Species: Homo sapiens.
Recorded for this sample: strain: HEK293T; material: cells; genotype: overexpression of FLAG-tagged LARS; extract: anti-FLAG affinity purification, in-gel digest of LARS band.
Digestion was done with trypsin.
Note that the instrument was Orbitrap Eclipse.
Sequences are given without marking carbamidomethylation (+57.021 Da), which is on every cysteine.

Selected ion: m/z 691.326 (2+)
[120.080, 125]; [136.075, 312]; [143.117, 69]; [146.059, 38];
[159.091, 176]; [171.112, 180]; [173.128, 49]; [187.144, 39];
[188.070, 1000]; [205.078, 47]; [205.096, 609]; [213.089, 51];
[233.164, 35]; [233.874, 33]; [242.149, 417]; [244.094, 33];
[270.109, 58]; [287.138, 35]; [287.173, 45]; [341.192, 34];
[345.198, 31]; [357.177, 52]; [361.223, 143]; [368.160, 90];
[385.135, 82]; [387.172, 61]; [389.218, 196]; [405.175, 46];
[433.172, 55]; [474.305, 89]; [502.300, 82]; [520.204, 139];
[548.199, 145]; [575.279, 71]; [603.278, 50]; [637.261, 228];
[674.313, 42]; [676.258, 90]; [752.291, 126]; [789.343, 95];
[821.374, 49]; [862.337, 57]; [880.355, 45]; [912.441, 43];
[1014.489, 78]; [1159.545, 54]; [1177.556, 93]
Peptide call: GLAFIQDPDGYW
Conf.: 99%
Alternative assignments: none in contention
PTMs: none | Monoisotopic mass: 1380.6350 Da | Share of listed intensity explained: 60% | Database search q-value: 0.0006 | Measured neutral mass: 1380.637 Da | Termini: one end was not made by the enzyme
Marked peaks:
205.096,y1
242.149,b3
136.075,immonium Y
637.261,y5
389.218,b4
171.112,b2
159.091,immonium W
361.223,a4
752.291,y6
120.080,immonium F
1177.556,b11
368.160,y2
474.305,a5
502.300,b5
385.135,internal DPDG
1014.489,b10
143.117,a2
270.109,internal PDG
862.337,y7-18
433.172,internal PDGY
1159.545,b11-18
357.177,internal IQD
880.355,y7
244.094,internal QD